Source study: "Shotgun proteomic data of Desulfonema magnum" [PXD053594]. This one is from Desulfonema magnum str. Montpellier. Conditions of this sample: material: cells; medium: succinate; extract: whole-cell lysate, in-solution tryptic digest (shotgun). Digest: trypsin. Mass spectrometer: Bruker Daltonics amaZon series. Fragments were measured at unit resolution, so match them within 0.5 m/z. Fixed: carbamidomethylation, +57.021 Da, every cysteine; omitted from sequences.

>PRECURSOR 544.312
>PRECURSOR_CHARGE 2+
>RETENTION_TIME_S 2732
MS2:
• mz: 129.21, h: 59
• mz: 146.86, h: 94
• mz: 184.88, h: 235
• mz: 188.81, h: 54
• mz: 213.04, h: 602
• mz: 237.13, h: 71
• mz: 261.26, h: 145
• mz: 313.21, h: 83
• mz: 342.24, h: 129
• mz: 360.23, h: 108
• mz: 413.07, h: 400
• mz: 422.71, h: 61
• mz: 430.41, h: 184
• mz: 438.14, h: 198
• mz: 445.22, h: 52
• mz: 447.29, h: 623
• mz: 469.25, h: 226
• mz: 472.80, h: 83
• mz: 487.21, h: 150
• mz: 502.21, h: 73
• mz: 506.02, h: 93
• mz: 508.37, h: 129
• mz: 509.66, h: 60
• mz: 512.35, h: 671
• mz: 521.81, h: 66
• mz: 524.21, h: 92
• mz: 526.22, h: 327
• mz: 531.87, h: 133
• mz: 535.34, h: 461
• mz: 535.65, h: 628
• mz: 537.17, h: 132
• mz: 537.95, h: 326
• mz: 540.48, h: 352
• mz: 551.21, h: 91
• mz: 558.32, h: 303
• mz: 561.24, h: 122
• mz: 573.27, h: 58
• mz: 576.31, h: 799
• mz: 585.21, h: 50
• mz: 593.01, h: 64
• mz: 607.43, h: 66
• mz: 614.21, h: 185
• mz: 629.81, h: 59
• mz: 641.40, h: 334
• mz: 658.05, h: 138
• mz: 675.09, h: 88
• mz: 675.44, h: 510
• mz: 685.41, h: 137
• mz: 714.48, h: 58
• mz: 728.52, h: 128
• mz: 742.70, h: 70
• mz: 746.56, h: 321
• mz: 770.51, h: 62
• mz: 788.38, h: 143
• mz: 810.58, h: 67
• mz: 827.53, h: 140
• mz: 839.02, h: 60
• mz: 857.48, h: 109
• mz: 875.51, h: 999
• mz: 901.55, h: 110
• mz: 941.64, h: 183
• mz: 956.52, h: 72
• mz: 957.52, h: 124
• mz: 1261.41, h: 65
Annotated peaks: y2 +NK = 261.26, y3 +V = 360.23, y4 +S = 447.29, y5 +E = 576.31, y6 +V = 675.44, y7 +A = 746.56, y8 +E = 875.51, b2 +IV = 213.04, b3 +E = 342.24, b5 +AV = 512.35, b6 +E = 641.40, b7 +S = 728.52, b8 +V = 827.53, b9 +N = 941.64, y1-H2O = 129.21, y8-H2O = 857.48, y9-H2O = 956.52, y9-NH3 = 957.52, prec-H2O++ = 535.65
Rank 1: IVEAVESVNK
Conf.: very strong
Modifications: none
Formula: C47H82N12O17
Protein: 4-hydroxybenzoyl-CoA reductase, gamma subunit (hcrC, A0A975BW89)
Protein's organism: Desulfonema magnum
Precursor neutral mass: 1086.609 Da